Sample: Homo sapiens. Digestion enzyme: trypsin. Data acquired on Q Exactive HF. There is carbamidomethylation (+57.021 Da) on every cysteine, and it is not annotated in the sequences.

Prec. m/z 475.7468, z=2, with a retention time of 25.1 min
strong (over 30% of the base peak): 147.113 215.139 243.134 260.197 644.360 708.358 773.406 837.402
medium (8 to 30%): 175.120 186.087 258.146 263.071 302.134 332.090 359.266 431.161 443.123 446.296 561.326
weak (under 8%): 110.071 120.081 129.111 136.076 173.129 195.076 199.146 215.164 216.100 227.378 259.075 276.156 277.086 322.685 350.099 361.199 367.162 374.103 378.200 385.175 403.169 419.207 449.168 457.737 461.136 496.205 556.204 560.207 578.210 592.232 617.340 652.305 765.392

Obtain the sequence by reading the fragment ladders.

The neutral mass calculated from the precursor m/z 475.7468 and charge 2+ is 949.479 Da.

y series read C-terminus first; origin at water plus a proton (19.018):
y1 147.113: +128.095 = K
y2 260.197: +113.084 = L/I
y3 359.266: +99.069 = V
y4 446.296: +87.030 = S
y5 561.326: +115.030 = D
y6 708.358: +147.032 = M(+15.99)
y7 837.402: +129.044 = E
From the last y ion to the intact peptide (MH+): 113.08 = L/I

The b ions, taken from the N-terminus, build up from a proton (1.007):
b2 243.134: +242.127 = a gap that may be E + L/I, or K + N (this step gives no order)
b? 592.232: +349.098 = an unresolved gap
From the final b ion to the full peptide (MH+, water subtracted): 340.24 = an unresolved gap

The peptide LEM[Oxidation]DSVLK is the match, with a theoretical mass of 949.479 Da. The masses do not tell L from I, so that choice is not read from the ladders.

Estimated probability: 0.99
Fragment matches: {"147.113": "y1 +K", "260.197": "y2 +L", "359.266": "y3 +V", "446.296": "y4 +S", "561.326": "y5 +D", "708.358": "y6 +M[Oxidation]", "837.402": "y7 +E", "419.207": "y7^2", "243.134": "b2 +LE", "592.232": "b5 +M[Oxidation]DS", "644.360": "y6-CH4SO", "773.406": "y7-CH4SO", "215.139": "a2", "259.075": "int(EM[Oxidation]-H2O)", "263.071": "int(M[Oxidation]D)", "277.086": "int(EM[Oxidation])", "302.134": "int(DSV)", "332.090": "int(M[Oxidation]DS-H2O)", "350.099": "int(M[Oxidation]DS)", "449.168": "int(M[Oxidation]DSV)"}